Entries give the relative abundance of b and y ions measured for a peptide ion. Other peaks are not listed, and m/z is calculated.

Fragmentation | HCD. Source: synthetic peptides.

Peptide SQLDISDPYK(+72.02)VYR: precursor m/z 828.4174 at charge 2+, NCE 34
[175.119 0.088] = y1
[216.098 0.605] = b2
[329.182 0.066] = b3
[338.182 0.078] = y2
[437.251 0.048] = y3
[444.209 0.146] = b4
[449.245 0.013] = y6++
[557.293 0.019] = b5
[637.367 0.026] = y4
[759.352 0.008] = b7
[800.430 0.024] = y5
[897.483 1.000] = y6
[1012.510 0.122] = y7
[1099.542 0.403] = y8
[1212.626 0.155] = y9
[1327.653 0.234] = y10
[1440.737 0.162] = y11

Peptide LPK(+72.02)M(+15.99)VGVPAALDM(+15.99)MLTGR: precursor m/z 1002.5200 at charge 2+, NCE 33
[175.119 0.197] = y1
[211.144 0.074] = b2
[232.140 0.046] = y2
[333.188 0.059] = y3
[411.260 0.383] = b3
[446.272 0.047] = y4
[558.296 0.222] = b4
[657.364 0.061] = b5
[714.385 0.081] = b6
[724.348 0.108] = y6
[813.454 0.139] = b7
[839.375 0.022] = y7
[945.978 0.028] = y17++
[952.459 0.055] = y8
[1023.496 0.059] = y9
[1094.533 0.029] = y10
[1191.586 1.000] = y11
[1290.654 0.054] = y12
[1347.676 0.271] = y13
[1446.744 0.148] = y14
[1593.780 0.052] = y15

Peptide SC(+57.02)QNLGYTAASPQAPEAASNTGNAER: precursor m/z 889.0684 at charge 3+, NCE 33
[175.119 0.434] = y1
[248.070 0.084] = b2
[489.242 1.000] = y4
[546.263 0.076] = y5
[608.781 0.101] = y12++
[647.311 0.477] = y6
[848.386 0.170] = y8
[871.409 0.081] = y18++
[919.423 0.238] = y9
[990.460 0.208] = y10
[1216.555 0.627] = y12
[1287.592 0.172] = y13
[1415.651 0.102] = y14

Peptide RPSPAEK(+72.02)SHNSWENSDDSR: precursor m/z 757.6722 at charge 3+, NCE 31
[175.119 0.208] = y1
[262.151 1.000] = y2
[341.193 0.026] = b3
[377.178 0.158] = y3
[463.241 0.010] = b8++
[504.704 0.057] = y8++
[531.770 0.027] = b9++
[579.237 0.056] = y5
[588.791 0.272] = b10++
[632.307 0.505] = b11++
[638.326 0.113] = b6
[673.771 0.090] = y11++
[693.280 0.148] = y6
[717.287 0.091] = y12++
[725.347 0.107] = b12++
[789.868 0.051] = b13++
[822.322 0.212] = y7
[838.442 0.145] = b7
[846.890 0.104] = b14++
[917.385 0.016] = y15++
[925.474 0.153] = b8
[947.919 0.322] = b16++
[965.912 0.065] = y16++
[1005.433 0.071] = b17++
[1008.402 0.250] = y8
[1048.949 0.026] = b18++
[1057.954 0.087] = y18++
[1062.533 0.046] = b9
[1095.434 0.243] = y9
[1209.477 0.468] = y10
[1263.608 0.014] = b11
[1346.536 0.037] = y11
[1433.568 0.022] = y12

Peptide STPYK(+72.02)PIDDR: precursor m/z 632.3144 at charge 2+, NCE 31
[175.119 0.253] = y1
[189.087 0.144] = b2
[286.140 0.023] = b3
[290.146 0.407] = y2
[308.158 0.008] = y5++
[405.173 0.034] = y3
[408.217 0.100] = y6++
[449.203 0.005] = b4
[489.748 0.038] = y7++
[518.257 0.012] = y4
[538.275 0.838] = y8++
[588.798 0.011] = y9++
[615.310 1.000] = y5
[649.319 0.008] = b5
[815.426 0.281] = y6
[978.489 0.174] = y7
[1075.542 0.380] = y8

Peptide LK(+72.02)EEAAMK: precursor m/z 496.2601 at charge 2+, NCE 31
[147.113 0.235] = y1
[278.153 0.198] = y2
[314.207 0.274] = b2
[349.190 0.084] = y3
[357.687 0.007] = b6++
[420.228 0.133] = y4
[439.718 0.196] = y7++
[443.250 0.071] = b3
[549.270 0.140] = y5
[572.293 0.027] = b4
[643.330 0.052] = b5
[678.313 1.000] = y6
[714.367 0.026] = b6
[878.429 0.443] = y7

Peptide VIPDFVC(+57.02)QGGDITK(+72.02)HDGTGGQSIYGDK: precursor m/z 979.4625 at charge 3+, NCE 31
[147.113 0.619] = y1
[213.160 0.814] = b2
[262.140 0.097] = y2
[310.213 0.038] = b3
[319.161 0.758] = y3
[434.214 0.029] = y8++
[482.225 1.000] = y4
[572.308 0.123] = b5
[595.309 0.198] = y5
[667.802 0.337] = y13++
[682.341 0.241] = y6
[767.860 0.138] = y14++
[810.399 0.147] = y7
[818.384 0.356] = y15++
[867.421 0.224] = y8
[874.926 0.314] = y16++
[924.442 0.420] = y9
[932.440 0.151] = y17++
[960.950 0.146] = y18++
[989.461 0.904] = y19++
[1016.487 0.224] = b9
[1025.490 0.144] = y10
[1053.490 0.197] = y20++
[1063.994 0.085] = b20++
[1082.511 0.693] = y11
[1183.040 0.054] = y22++
[1188.535 0.091] = b11
[1197.538 0.267] = y12
[1301.620 0.022] = b12
[1334.597 0.717] = y13
[1338.124 0.051] = b25++
[1419.156 0.098] = y26++
[1534.713 0.098] = y14
[1602.783 0.029] = b14
[1635.761 0.215] = y15
[1748.845 0.012] = y16
[1920.893 0.018] = y18

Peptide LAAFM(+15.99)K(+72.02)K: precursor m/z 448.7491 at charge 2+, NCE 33
[147.113 0.197] = y1
[185.128 1.000] = b2
[256.166 0.130] = b3
[321.170 0.138] = y4++
[347.229 0.881] = y2
[356.689 0.067] = y5++
[392.207 0.026] = y6++
[494.264 0.554] = y3
[641.333 0.523] = y4
[712.370 0.952] = y5
[783.407 0.677] = y6

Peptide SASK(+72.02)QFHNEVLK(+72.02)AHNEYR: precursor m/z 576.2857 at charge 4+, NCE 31
[159.076 1.000] = b2
[175.119 0.133] = y1
[246.108 0.058] = b3
[291.138 0.009] = y4++
[338.182 0.410] = y2
[359.667 0.171] = y5++
[368.193 0.050] = y8+++
[395.186 0.113] = y6++
[401.216 0.038] = y9+++
[429.709 0.013] = b7++
[444.230 0.009] = y10+++
[467.225 0.045] = y3
[486.730 0.003] = b8++
[495.244 0.125] = y7++
[527.930 0.181] = y12+++
[528.939 0.054] = b13+++
[551.252 0.002] = b9++
[551.786 0.187] = y8++
[574.283 0.001] = b5
[576.953 0.093] = y13+++
[581.268 0.254] = y4
[600.786 0.014] = b10++
[601.320 0.145] = y9++
[619.639 0.146] = y14+++
[665.841 0.074] = y10++
[686.345 0.364] = y15+++
[710.008 0.144] = b17+++
[715.355 0.899] = y16+++
[718.327 0.440] = y5
[721.352 0.119] = b6
[722.863 0.283] = y11++
[739.035 0.139] = y17+++
[789.364 0.416] = y6
[791.392 0.288] = y12++
[792.904 0.021] = b13++
[858.410 0.003] = b7
[861.434 0.006] = b14++
[864.926 0.158] = y13++
[928.956 0.084] = y14++
[972.453 0.014] = b8
[989.480 0.240] = y7
[1029.014 0.019] = y15++
[1101.496 0.002] = b9
[1102.564 0.111] = y8
[1201.632 0.055] = y9
[1330.675 0.019] = y10
[1444.718 0.036] = y11

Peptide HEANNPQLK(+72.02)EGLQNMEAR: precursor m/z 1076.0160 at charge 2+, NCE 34
[175.119 0.162] = y1
[246.156 0.281] = y2
[267.109 1.000] = b2
[338.146 0.186] = b3
[375.199 0.081] = y3
[452.189 0.269] = b4
[506.239 0.074] = y4
[566.232 0.605] = b5
[620.282 0.103] = y5
[663.284 0.083] = b6
[748.341 0.131] = y6
[791.343 0.074] = b7
[793.404 0.077] = y13++
[861.425 0.068] = y7
[904.427 0.123] = b8
[918.446 0.453] = y8
[1047.489 0.406] = y9
[1104.543 0.109] = b9
[1233.586 0.056] = b10
[1247.605 0.523] = y10
[1360.689 0.304] = y11
[1488.748 0.127] = y12
[1585.800 0.909] = y13
[1699.843 0.110] = y14
[1813.886 0.113] = y15
[1884.923 0.225] = y16

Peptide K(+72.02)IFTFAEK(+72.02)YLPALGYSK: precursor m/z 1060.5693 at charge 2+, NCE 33
[147.113 0.046] = y1
[234.145 0.139] = y2
[314.207 0.344] = b2
[397.208 0.093] = y3
[454.230 0.285] = y4
[461.276 0.162] = b3
[562.324 0.049] = b4
[567.314 0.207] = y5
[638.351 0.046] = y6
[709.392 0.006] = b5
[735.404 1.000] = y7
[780.429 0.016] = b6
[848.488 0.200] = y8
[909.472 0.030] = b7
[1011.551 0.147] = y9
[1109.588 0.010] = b8
[1211.667 0.072] = y10
[1340.710 0.055] = y11
[1411.747 0.081] = y12
[1558.815 0.045] = y13
[1659.863 0.022] = y14
[1806.931 0.019] = y15

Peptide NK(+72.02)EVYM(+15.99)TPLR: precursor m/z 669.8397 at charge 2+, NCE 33
[175.119 0.319] = y1
[288.203 0.132] = y2
[315.166 0.922] = b2
[385.256 0.230] = y3
[444.209 0.474] = b3
[486.303 0.198] = y4
[526.242 0.022] = b8++
[543.277 0.049] = b4
[612.818 0.024] = y9++
[633.339 0.233] = y5
[796.402 0.674] = y6
[895.471 0.666] = y7
[1024.513 1.000] = y8

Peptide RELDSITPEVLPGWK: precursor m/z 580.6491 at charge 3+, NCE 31
[147.113 0.322] = y1
[244.137 0.047] = y4++
[390.214 0.048] = y3
[399.235 0.066] = b3
[408.217 0.118] = b7++
[463.261 0.227] = y8++
[487.266 1.000] = y4
[513.785 0.076] = y9++
[514.262 0.212] = b4
[600.350 0.178] = y5
[601.294 0.524] = b5
[699.419 0.078] = y6
[704.378 0.010] = b13++
[714.378 0.582] = b6
[797.417 0.084] = b14++
[815.426 0.467] = b7
[828.461 0.274] = y7
[925.514 0.582] = y8
[1026.562 0.024] = y9
[1041.521 0.025] = b9
[1140.589 0.010] = b10
[1253.674 0.015] = b11

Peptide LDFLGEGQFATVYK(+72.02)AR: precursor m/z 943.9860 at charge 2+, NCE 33
[175.119 1.000] = y1
[229.118 0.506] = b2
[376.187 0.465] = b3
[609.336 0.221] = y4
[671.344 0.179] = y11++
[708.404 0.181] = y5
[880.489 0.410] = y7
[1027.557 0.501] = y8
[1212.637 0.763] = y10
[1398.701 0.949] = y12